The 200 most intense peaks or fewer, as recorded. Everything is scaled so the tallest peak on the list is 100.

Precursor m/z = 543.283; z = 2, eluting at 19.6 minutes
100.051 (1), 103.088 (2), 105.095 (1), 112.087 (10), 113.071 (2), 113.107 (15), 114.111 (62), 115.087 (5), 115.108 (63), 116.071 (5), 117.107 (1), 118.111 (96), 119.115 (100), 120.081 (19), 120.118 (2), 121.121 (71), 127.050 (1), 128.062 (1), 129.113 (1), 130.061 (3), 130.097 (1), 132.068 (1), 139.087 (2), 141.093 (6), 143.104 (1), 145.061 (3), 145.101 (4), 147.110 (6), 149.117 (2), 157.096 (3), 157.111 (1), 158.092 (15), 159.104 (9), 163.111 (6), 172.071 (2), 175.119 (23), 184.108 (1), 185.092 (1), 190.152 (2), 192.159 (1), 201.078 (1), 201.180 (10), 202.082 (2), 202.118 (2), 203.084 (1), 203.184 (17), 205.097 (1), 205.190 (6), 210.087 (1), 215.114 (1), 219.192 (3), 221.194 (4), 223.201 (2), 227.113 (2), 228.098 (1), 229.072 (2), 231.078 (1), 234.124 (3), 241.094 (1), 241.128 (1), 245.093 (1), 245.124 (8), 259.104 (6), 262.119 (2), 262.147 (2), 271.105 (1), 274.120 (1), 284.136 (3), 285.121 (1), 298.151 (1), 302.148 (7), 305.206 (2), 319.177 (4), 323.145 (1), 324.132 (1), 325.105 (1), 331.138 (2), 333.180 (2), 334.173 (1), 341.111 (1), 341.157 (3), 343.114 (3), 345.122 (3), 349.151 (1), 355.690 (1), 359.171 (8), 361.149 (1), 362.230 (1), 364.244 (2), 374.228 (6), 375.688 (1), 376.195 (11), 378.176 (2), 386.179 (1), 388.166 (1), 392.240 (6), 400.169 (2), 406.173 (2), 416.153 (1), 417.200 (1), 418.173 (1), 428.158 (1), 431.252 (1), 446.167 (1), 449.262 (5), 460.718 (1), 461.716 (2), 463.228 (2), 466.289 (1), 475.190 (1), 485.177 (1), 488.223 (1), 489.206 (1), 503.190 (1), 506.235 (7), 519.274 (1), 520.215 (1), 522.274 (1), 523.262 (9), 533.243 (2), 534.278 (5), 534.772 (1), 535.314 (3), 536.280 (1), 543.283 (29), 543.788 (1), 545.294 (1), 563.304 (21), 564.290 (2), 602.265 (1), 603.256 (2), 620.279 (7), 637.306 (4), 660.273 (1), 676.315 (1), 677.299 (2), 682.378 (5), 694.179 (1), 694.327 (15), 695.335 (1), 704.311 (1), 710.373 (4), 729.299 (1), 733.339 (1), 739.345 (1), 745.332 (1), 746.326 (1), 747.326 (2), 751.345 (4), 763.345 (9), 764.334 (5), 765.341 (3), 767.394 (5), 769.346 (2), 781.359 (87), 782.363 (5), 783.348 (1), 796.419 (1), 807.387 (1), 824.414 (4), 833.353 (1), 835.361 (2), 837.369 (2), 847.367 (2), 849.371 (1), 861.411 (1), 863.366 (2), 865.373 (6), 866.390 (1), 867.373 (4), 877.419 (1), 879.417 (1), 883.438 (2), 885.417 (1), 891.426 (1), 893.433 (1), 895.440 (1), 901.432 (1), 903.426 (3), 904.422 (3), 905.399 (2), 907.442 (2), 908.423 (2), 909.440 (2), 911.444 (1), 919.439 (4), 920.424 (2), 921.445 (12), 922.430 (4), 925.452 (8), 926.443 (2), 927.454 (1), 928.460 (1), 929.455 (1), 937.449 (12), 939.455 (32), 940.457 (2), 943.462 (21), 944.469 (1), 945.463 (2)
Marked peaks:
ion	m/z
R-NH3 immonium	112.087
tag reporter	113.107
tag reporter	114.111
tag reporter	115.108
tag reporter	117.107
tag reporter	118.111
tag reporter	119.115
tag reporter	120.118
tag reporter	121.121
R immonium	129.113
y1-NH3	158.092
y1	175.119
internal GGS	202.082
y2-NH3	245.124
internal FGG	262.119
y2	262.147
y3-NH3	302.148
y3	319.177
internal FGGS	349.151
y4-NH3	359.171
a1	364.244
y4	376.195
b1	392.240
b2-H2O	431.252
b2	449.262
y5-NH3	506.235
y5	523.262
prec-H2O²⁺	534.278
prec-NH3²⁺	534.772
a3	535.314
prec²⁺	543.283
prec²⁺ iso1	543.788
b3-H2O	545.294
b3	563.304
y6-NH3	620.279
y6	637.306
y7-H2O	676.315
y7-NH3	677.299
a4	682.378
y7	694.327
y7 iso1	695.335
b4	710.373
b5	767.394
a6	796.419
b6-NH3	807.387
b6	824.414
b7-H2O	893.433
b7	911.444
Ranking: {"[+304.2054]-SGNFGGSR": 0.99}
Calculated mass: 1084.5568 Da
Matched intensity: 56%
Bonds covered: 7 of 7
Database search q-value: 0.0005
Precursor neutral mass: 1084.551 Da

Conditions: Source species: Capra hircus. The study compares ovarian protein abundance between prepubertal and pubertal goats of an indigenous breed to find proteins linked to puberty onset. Left ovaries from three prepubertal and three pubertal goats were labelled with iTRAQ, pooled and analysed together by LC-MS/MS. Protease used: trypsin. Analysis was carried out on Q Exactive HF.